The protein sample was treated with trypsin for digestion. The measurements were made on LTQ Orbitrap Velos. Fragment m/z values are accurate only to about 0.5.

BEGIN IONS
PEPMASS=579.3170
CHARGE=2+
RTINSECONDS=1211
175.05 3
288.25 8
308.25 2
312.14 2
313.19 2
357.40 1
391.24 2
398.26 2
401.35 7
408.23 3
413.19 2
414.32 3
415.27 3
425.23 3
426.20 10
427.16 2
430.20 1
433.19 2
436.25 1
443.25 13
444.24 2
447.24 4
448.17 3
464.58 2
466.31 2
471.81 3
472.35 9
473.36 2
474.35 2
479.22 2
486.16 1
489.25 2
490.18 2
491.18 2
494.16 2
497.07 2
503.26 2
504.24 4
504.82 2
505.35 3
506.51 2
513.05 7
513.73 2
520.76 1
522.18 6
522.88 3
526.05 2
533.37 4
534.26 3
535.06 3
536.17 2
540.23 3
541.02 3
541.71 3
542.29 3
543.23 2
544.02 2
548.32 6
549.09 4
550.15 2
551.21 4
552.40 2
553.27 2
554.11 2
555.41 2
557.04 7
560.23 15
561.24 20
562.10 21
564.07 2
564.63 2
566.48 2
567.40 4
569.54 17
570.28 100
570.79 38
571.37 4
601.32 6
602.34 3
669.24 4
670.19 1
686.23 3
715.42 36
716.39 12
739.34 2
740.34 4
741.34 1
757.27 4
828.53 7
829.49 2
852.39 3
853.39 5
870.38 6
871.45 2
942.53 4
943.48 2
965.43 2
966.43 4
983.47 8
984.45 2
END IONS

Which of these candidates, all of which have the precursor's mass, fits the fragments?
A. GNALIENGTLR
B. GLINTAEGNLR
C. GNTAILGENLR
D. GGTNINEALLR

D, namely GGTNINEALLR. Ion types: b and y; matched: 8 for A, 8 for B, 9 for C and 18 for D.

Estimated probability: 0.99
Ions assigned: 175.05 y1 | 288.25 y2 | 312.14 b4-H2O | 401.35 y3 | 425.23 b5-H2O | 426.20 b5-NH3 | 427.16 b5-NH3 isotope | 443.25 b5 | 444.24 b5 isotope | 472.35 y4 | 473.36 y4 isotope | 540.23 b6-NH3 | 570.28 prec-H2O 2+ | 601.32 y5 | 602.34 y5 isotope | 669.24 b7-NH3 | 670.19 b7-NH3 isotope | 686.23 b7 | 715.42 y6 | 716.39 y6 isotope | 740.34 b8-NH3 | 741.34 b8-NH3 isotope | 757.27 b8 | 828.53 y7 | 829.49 y7 isotope | 852.39 b9-H2O | 853.39 b9-NH3 | 870.38 b9 | 871.45 b9 isotope | 942.53 y8 | 943.48 y8 isotope | 965.43 b10-H2O | 966.43 b10-NH3 | 983.47 b10 | 984.45 b10 isotope